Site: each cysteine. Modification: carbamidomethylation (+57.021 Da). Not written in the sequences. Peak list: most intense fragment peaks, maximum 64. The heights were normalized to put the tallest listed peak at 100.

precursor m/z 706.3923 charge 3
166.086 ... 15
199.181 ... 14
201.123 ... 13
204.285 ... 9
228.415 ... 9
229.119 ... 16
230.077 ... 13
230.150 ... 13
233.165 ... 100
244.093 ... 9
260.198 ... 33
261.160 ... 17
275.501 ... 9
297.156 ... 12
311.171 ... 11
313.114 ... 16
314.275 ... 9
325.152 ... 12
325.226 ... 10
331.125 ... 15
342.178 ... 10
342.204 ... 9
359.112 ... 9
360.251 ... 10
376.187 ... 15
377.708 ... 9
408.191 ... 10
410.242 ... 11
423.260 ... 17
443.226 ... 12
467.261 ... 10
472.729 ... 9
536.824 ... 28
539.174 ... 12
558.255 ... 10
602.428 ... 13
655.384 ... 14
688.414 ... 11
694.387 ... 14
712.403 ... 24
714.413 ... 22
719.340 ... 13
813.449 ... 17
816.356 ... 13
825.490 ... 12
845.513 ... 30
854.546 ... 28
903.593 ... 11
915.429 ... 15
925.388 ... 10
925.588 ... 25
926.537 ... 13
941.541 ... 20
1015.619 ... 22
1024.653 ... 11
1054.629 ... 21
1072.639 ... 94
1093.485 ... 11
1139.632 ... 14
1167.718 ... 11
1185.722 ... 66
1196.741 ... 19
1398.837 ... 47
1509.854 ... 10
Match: FLDNTQGGVIGGINEKLTKL
Reliability: 90%
Competing matches: n/a
Formula: C94H157N25O30
Precursor mass error: +1.1 ppm
Share of listed intensity explained: 57%
Bond coverage: 9 of 19
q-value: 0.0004
From protein: Acidic leucine-rich nuclear phosphoprotein 32-related protein 2 (T19H12.2, O01615)
Protein positions: 21-40
Taxon: Caenorhabditis elegans
Neutral mass: 2116.155 Da
Order taken from the database: F1-L2, N4-Q6, G7-V9, G12-I13, N14-E15, K16-T18, K19-L20
Matched peaks:
| m/z | ion |
|---|---|
| 201.123 | LD-28 internal |
| 229.119 | LD internal |
| 230.077 | DN internal |
| 230.150 | TK internal |
| 233.165 | a2 |
| 244.093 | NE internal |
| 260.198 | y2 |
| 261.160 | b2 |
| 313.114 | DNT-18 internal |
| 331.125 | DNT internal |
| 342.178 | QGGV internal |
| 376.187 | b3 |
| 423.260 | y7(2+) |
| 536.824 | y10(2+) |
| 602.428 | y5 |
| 719.340 | b6 |
| 816.356 | b8-17 |
| 845.513 | y7 |
| 915.429 | b9-17 |
| 1015.619 | y9 |
| 1054.629 | y10-18 |
| 1072.639 | y10 |
| 1167.718 | y11-18 |
| 1185.722 | y11 |
| 1398.837 | y14 |

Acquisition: Source organism: Caenorhabditis elegans. Sample details: strain: syp-4::ha(ie29); gfp::cosa-1(meIs8); genotype: HA-tagged SYP-4, GFP-tagged COSA-1; material: meiotic nuclei from germline; time: young adult (48 hours after L1); medium: peptone-enriched nematode growth medium with E. coli OP50; treatment: bait: anti-HA antibody (SYP-4::HA); extract: anti-HA immunoprecipitation, in-gel digestion. Proteins were cut into peptides with chymotrypsin.